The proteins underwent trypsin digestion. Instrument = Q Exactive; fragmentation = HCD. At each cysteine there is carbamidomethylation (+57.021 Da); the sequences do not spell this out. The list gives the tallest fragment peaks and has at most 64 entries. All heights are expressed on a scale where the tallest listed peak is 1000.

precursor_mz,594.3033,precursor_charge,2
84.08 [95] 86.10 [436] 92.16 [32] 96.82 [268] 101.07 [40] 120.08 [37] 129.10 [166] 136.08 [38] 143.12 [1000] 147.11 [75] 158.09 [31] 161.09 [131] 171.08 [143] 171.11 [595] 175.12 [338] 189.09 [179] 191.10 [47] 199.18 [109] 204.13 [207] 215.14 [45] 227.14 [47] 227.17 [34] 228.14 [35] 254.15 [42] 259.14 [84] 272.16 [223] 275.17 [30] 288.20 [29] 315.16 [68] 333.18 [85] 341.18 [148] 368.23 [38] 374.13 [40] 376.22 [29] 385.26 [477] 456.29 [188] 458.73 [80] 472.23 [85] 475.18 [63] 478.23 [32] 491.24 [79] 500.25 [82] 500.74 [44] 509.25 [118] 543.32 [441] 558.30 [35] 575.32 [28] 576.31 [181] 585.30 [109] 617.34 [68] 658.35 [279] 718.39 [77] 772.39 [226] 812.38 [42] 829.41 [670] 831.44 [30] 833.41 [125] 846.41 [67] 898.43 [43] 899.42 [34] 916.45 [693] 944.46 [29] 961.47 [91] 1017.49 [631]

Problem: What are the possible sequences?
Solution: GITSGNDSAPLR - very high, 99%

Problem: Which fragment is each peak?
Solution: 143.12 (a2) | 916.45 (y9) | 829.41 (y8) | 1017.49 (y10) | 171.11 (b2) | 385.26 (y3) | 543.32 (y5) | 86.10 (immonium L/I) | 175.12 (y1) | 658.35 (y6) | 772.39 (y7) | 272.16 (b3) | 456.29 (y4) | 189.09 (int(TS)) | 341.18 (b4-H2O) | 171.08 (int(TS-H2O)) | 161.09 (int(TS-CO)) | 509.25 (y10²⁺) | 585.30 (parent-H2O²⁺) | 500.25 (y10-H2O²⁺) | 458.73 (y9²⁺) | 215.14 (int(IT)) | 898.43 (y9-H2O) | 254.15 (b3-H2O) | 374.13 (int(SGND)) | 368.23 (y3-NH3) | 899.42 (y9-NH3) | 158.09 (y1-NH3) | 288.20 (y2)

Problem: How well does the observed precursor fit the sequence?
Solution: The m/z should be 594.3044 in theory, so the error is -1.8 ppm.